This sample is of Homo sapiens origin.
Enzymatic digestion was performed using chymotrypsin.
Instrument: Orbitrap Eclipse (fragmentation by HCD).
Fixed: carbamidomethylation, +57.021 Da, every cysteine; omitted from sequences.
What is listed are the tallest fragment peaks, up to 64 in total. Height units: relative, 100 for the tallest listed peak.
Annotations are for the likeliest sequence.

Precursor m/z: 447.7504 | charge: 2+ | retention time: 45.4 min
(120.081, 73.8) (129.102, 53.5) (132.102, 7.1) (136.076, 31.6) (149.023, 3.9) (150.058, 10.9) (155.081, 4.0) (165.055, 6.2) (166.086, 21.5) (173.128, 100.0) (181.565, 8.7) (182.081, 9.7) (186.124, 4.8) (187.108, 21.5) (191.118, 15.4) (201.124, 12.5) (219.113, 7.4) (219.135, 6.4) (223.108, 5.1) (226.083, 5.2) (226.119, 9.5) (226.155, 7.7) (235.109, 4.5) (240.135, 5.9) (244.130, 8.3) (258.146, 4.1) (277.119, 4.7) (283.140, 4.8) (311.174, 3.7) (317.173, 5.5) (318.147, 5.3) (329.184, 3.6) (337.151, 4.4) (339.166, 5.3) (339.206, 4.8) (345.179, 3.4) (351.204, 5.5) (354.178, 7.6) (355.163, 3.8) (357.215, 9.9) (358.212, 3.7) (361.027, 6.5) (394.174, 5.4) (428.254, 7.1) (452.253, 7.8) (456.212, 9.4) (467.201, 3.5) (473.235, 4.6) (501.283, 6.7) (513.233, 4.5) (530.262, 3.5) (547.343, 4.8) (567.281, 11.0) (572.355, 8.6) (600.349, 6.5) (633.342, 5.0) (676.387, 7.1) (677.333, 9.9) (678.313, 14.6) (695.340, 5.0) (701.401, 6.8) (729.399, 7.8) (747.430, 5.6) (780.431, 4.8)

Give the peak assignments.
132.102 [y1]; 219.135 [y2]; 547.343 [y5]; 676.387 [y6]; 747.430 [y7]; 219.113 [b2]; 201.124 [y2-H2O]; 191.118 [a2]; 311.174 [int. AEK-H2O]; 329.184 [int. AEK]; 339.206 [int. EKV-H2O]; 357.215 [int. EKV]; 428.254 [int. AEKV]; 120.081 [Imm-F]

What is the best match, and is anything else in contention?
  FAEKVTSL | very high

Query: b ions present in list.
b2.